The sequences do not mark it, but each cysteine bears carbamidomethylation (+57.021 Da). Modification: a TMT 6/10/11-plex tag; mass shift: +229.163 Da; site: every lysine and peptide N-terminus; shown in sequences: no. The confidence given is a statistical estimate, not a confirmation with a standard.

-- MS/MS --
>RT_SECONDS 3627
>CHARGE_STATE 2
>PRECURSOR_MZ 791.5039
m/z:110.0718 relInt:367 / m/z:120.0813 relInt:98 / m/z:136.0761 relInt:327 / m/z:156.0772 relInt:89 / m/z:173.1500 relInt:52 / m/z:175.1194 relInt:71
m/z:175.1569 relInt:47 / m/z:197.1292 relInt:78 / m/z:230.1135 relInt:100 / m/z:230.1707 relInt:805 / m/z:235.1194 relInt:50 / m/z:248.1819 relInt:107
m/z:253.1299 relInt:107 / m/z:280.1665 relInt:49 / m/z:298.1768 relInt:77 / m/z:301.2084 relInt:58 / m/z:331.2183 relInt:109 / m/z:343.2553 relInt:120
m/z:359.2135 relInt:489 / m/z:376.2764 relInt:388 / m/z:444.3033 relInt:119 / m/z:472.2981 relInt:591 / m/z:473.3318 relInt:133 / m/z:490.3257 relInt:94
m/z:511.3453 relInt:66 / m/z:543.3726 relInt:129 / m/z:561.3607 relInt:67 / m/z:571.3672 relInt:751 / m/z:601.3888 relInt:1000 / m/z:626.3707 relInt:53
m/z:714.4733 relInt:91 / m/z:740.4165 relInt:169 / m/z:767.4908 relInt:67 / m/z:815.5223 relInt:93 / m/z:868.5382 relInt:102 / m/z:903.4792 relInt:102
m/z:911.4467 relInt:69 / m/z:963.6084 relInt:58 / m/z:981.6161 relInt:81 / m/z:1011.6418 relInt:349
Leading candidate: EIVPVTIPQK (99%)
Modifications: only the fixed ones | Chemical formula: C68[13C]8H130N14[15N]2O19 | Monoisotopic mass: 1580.9907 Da | Precursor mass error: +1.6 ppm | From protein: acetyl-CoA C-acetyltransferase (ACAT1, A0A669CA51) | Residues: 227-236 | Order not shown by the fragments: P4-V5, P8-Q9
Assigned peaks:
376.2764: y1
601.3888: y3
714.4733: y4
815.5223: y5
1011.6418: y7
359.2135: b1
472.2981: b2
571.3672: b3
767.4908: b5
868.5382: b6
981.6161: b7
963.6084: b7-H2O
331.2183: a1
444.3033: a2
543.3726: a3
197.1292: int VP
280.1665: int PVT-H2O
298.1768: int PVT
230.1707: intact tag

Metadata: Taxonomy: Oreochromis niloticus niloticus. Conditions of this sample: fraction: 5. Proteolysis was carried out with trypsin. Instrument: Q Exactive, HCD.